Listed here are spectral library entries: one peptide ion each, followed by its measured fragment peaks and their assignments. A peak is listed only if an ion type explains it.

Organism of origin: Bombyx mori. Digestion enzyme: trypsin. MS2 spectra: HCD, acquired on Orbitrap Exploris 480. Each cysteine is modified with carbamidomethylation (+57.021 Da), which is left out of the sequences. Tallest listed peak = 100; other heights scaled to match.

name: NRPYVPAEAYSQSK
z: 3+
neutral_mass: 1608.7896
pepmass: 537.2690
mz_array: [169.098,201.087,216.098,216.135,234.145,254.125,271.152,298.140,344.195,345.178,362.204,364.199,369.179,449.236,490.738,503.276,531.268,602.342,612.301,630.337,683.338,770.434,794.368,798.428,812.380,865.414,883.418,899.477,927.471,980.471]
intensity_array: [30,6,7,5,16,12,15,20,5,7,7,5,7,30,12,18,69,72,25,100,28,7,8,14,27,4,25,4,8,17]
assignment: ["PA internal","AE internal","SQ internal","y_2-H2O","y_2","b_2-NH3","b_2","y_5-NH3(2+)","y_3-H2O","y_3-NH3","y_3","b_6(2+)","PAEA internal","y_4","y_9(2+)","a_4","b_4","a_5","y_5","b_5","y_6","a_7","y_7-H2O","b_7","y_7","y_8-H2O","y_8","a_8","b_8","y_9"]
Match confidence: secure

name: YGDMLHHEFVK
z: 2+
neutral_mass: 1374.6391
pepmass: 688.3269
mz_array: [147.113,193.097,221.092,246.181,267.109,275.126,304.096,336.119,393.251,396.167,398.710,414.177,492.206,513.248,520.771,522.293,551.240,565.741,578.286,606.796,659.352,717.303,796.410,826.364,854.364,909.496,983.404,1040.545,1102.481,1130.474,1155.565,1212.583,1229.548]
intensity_array: [95,11,17,33,13,16,11,100,24,7,7,11,20,13,12,23,12,23,10,19,54,25,57,13,18,22,33,9,12,31,8,17,19]
assignment: ["y_1","a_2","b_2","y_2","HE internal","HH internal","GDM internal","b_3","y_3","HEF-H2O internal","y_6(2+)","HEF internal","b_8(2+)","HEFV internal","y_8(2+)","y_4","HHEF internal","b_9(2+)","y_9(2+)","y_10(2+)","y_5","b_6","y_6","a_7","b_7","y_7","b_8","y_8","a_9","b_9","y_9","y_10","b_10"]
Match confidence: secure

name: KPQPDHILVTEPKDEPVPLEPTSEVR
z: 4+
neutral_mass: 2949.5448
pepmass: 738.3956
mz_array: [211.144,213.160,226.155,274.187,340.187,344.686,352.180,354.215,408.722,451.267,456.262,465.264,470.226,490.262,514.276,556.319,566.300,567.280,591.310,608.988,620.837,621.344,629.847,666.346,671.342,688.363,703.355,799.930,816.439,817.408,864.455,911.514,912.986,929.525,930.492,954.009,962.515,1009.528,1027.543,1223.670,1258.681]
intensity_array: [27,4,10,13,22,21,16,5,19,4,10,21,6,10,20,5,5,9,12,6,4,5,6,20,4,100,19,4,10,37,15,48,6,5,19,5,20,4,49,4,18]
assignment: ["PL internal","LV internal","b_2","y_2","PLE internal","y_6(2+)","b_6(2+)","b_3","b_7(2+)","b_4","b_8-H2O(2+)","b_8(2+)","EPKD internal","y_4","y_9(2+)","b_10-H2O(2+)","b_5","PKDEP internal","y_5","b_16(3+)","b_11-H2O(2+)","b_11-H2O(2+)+i","b_11(2+)","PKDEPV internal","y_6-NH3","y_6","b_6","b_14(2+)","b_7","y_7","b_15(2+)","b_8-H2O","b_16(2+)","b_8","y_8","b_17-NH3(2+)","b_17(2+)","y_9-H2O","y_9","y_11","b_11"]
Match confidence: secure

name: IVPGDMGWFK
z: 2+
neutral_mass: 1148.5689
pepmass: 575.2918
mz_array: [120.081,129.103,130.086,147.113,155.081,159.092,169.134,185.165,197.130,213.160,270.109,294.182,458.174,469.216,480.265,537.289,644.251,668.324,783.357,840.374,937.427]
intensity_array: [100,34,21,40,8,20,7,57,5,16,16,20,6,39,6,9,11,14,9,37,34]
assignment: ["immonium F","y_1-H2O","y_1-NH3","y_1","PG internal","immonium W","VP-CO internal","a_2","VP internal","b_2","PGD internal","y_2","PGDMG internal","y_8(2+)","y_3","y_4","PGDMGW internal","y_5","y_6","y_7","y_8"]
Match confidence: secure